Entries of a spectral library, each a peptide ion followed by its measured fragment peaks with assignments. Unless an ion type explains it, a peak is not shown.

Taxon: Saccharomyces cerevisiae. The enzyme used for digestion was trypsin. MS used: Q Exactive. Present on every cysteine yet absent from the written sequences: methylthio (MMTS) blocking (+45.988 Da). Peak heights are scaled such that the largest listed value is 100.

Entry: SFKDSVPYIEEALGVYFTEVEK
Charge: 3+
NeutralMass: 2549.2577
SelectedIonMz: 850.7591
mz: [207.111,215.138,233.127,241.081,242.150,243.134,258.143,259.092,261.121,276.154,320.159,374.206,375.219,378.164,430.228,503.247,504.262,605.312,632.291,646.314,664.325,703.329,752.377,897.446,915.436,924.440,1014.503,1037.518,1071.531,1166.576,1184.609,1255.651,1366.647,1513.731]
relInt: [5,5,22,5,4,9,5,8,27,4,5,18,19,5,8,20,19,20,17,16,55,24,33,6,64,30,26,18,100,6,30,17,6,9]
ion: ["a2","int IE-CO","int PY-CO","int EE-H2O","int ALG","int IE","y2-H2O","int EE","int PY","y2","int GVY","int PYI","y3","int FTE","int KDSV","int PYIE","y4","y5","int PYIEE","b6-H2O","b6","int PYIEEA","y6","y7-H2O","y7","b8","y8","b9","y9","b10","y10","y11","b12","y13"]
Confidence in the match: very strong, 99%